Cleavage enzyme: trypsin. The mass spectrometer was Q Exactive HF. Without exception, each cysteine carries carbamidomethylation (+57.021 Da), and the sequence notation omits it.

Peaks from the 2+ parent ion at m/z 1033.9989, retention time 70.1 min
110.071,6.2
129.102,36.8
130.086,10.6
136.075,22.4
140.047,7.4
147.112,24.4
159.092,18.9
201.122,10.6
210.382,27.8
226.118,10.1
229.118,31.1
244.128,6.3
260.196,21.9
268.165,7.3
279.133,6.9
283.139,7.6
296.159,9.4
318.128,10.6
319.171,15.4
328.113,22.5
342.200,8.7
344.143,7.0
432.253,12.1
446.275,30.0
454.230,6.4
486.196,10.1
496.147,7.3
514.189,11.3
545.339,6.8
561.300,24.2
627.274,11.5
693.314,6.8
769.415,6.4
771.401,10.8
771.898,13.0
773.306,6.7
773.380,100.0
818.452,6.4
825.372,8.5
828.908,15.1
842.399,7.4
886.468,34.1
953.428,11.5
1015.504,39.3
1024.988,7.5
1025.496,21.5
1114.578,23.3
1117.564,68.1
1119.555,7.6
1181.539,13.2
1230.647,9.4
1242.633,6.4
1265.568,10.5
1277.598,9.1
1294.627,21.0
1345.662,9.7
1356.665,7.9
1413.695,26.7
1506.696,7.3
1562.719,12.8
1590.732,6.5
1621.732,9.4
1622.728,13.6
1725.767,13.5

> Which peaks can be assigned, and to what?
- y(1) +K, 147.112
- y(2) +L, 260.196
- y(3) +W, 446.275
- y(4) +D, 561.300
- y(6) +PD, 773.380
- y(7) +L, 886.468
- y(8) +E, 1015.504
- y(9) +V, 1114.578
- y(10) +Q, 1242.633
- y(11) +N, 1356.665
- y(12) +G, 1413.695
- y(13)^2 +K, 771.401
- y(14)^2 +D, 828.908
- b(3) +(-17.03)-QAI, 296.159
- b(8), 825.372
- b(9) +Q, 953.428
- b(11) +VE, 1181.539
- b(12) +L, 1294.627
- b(14) +PD, 1506.696
- b(15) +D, 1621.732
- y(1)-H2O, 129.102
- y(1)-NH3, 130.086
- b(3)-NH3, 279.133
- b(7)-H2O, 693.314
- b(12)-NH3, 1277.598
- a(3), 268.165
- parent-H2O^2, 1024.988
- parent-NH3^2, 1025.496
- int(ID-CO), 201.122
- int(ID), 229.118
- int(DK), 244.128
- int(PDD), 328.113
- int(VEL), 342.200
- int(IDD), 344.143
- int(PDDW), 514.189
- int(PDDWL), 627.274
- immonium W, 159.092
- y(13)^2+i, 771.898
- b(15)+i, 1622.728

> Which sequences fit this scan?
(-17.03)-QAIDDKGNQVELPDDWLK (prob. 90%)

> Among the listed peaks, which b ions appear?
b3, b8, b9, b11, b12, b14 and b15.

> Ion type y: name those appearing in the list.
y1, y2, y3, y4, y6, y7, y8, y9, y10, y11, y12, y13 and y14.

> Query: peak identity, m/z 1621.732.
The ion at m/z 1621.732 is b(15), corresponding to the first 15 residues (QAIDDKGNQVELPDD), charge 1+.

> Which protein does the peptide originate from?
Alpha-1,4 glucan phosphorylase (LOC116296092, A0A6P8HU41, Actinia tenebrosa), residues 170 to 187.